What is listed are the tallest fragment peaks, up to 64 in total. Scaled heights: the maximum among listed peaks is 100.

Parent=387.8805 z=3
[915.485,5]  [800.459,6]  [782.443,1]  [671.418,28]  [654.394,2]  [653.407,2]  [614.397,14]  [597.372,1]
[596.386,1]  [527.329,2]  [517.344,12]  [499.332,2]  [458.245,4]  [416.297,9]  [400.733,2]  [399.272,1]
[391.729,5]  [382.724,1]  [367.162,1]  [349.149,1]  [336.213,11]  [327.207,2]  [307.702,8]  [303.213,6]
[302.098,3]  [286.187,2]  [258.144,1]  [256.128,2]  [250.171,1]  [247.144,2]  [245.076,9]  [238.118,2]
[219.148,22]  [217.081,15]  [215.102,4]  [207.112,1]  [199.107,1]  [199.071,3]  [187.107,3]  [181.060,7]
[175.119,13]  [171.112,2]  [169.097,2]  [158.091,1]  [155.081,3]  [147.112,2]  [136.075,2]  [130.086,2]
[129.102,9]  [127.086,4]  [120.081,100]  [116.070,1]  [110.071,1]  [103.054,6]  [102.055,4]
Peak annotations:
m/z 102.055: imm E
m/z 120.081: imm F
m/z 127.086: int GP-28
m/z 155.081: int GP
m/z 158.091: y1-17
m/z 171.112: int PT-28
m/z 175.119: y1
m/z 187.107: int VD-28
m/z 199.107: int PT
m/z 215.102: int VD
m/z 217.081: int DE-28
m/z 219.148: a2
m/z 238.118: int GPT-18
m/z 245.076: int DE
m/z 247.144: b2
m/z 250.171: y4-18^2
m/z 256.128: int GPT
m/z 286.187: y2-17
m/z 302.098: int DEG
m/z 303.213: y2
m/z 307.702: y5^2
m/z 327.207: y6-18^2
m/z 336.213: y6^2
m/z 391.729: y7-18^2
m/z 399.272: y3-17
m/z 400.733: y7^2
m/z 416.297: y3
m/z 458.245: y8^2
m/z 499.332: y4-18
m/z 517.344: y4
m/z 596.386: y5-18
m/z 597.372: y5-17
m/z 614.397: y5
m/z 653.407: y6-18
m/z 654.394: y6-17
m/z 671.418: y6
m/z 782.443: y7-18
m/z 800.459: y7
m/z 915.485: y8
Peptide candidates:
  FVDEGPTLKR (prob. 0.99)
Modified residues: none
Formula: C52H84N14O16
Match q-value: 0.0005
Neutral mass: 1160.620 Da
Stretches of unproven order: F1-V2

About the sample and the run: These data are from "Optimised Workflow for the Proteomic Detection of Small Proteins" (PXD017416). Sample: Bacillus subtilis subsp. subtilis str. 168. Enzymatic digestion was performed using trypsin. Spectra were acquired by HCD fragmentation.